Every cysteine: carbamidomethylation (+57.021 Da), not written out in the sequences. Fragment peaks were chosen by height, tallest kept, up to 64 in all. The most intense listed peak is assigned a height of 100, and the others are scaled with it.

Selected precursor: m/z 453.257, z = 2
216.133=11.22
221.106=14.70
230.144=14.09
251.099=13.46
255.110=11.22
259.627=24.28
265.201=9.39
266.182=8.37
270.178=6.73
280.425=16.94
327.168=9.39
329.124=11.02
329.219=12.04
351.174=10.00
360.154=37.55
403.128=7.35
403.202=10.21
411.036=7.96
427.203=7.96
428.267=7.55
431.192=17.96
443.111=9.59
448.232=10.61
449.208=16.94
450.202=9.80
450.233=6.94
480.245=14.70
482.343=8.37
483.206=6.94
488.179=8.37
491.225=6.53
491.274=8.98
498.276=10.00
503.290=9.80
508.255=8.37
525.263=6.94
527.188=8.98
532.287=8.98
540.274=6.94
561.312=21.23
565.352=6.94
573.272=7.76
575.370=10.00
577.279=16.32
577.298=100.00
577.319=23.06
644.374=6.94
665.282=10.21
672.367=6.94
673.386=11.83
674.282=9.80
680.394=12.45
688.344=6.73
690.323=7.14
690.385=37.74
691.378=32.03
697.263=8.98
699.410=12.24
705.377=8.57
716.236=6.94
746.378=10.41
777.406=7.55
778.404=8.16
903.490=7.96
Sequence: SKIPDFAK [90%]
Mods: none
Molecular formula: C42H68N10O12
Calculated mass: 904.5018 Da
Intensity explained: 29%
Backbone bonds with an ion: 3 of 7
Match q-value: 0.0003
Species: Brucella abortus
Order not fixed by the main ion series: S1-K2, D5-K8
Peak assignments:
y4	480.245
y5	577.298
y6	690.385
b2	216.133
b3	329.219
y6-H2O	672.367
int PDF	360.154
int PDFA	431.192

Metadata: In terms of species, the sample is from Brucella abortus. The sample: material: cell lysate; extract: Strep-tag affinity pull-down of MpcA (MagStrep XT beads). The sample was digested using trypsin. The mass spectrometer was timsTOF Pro.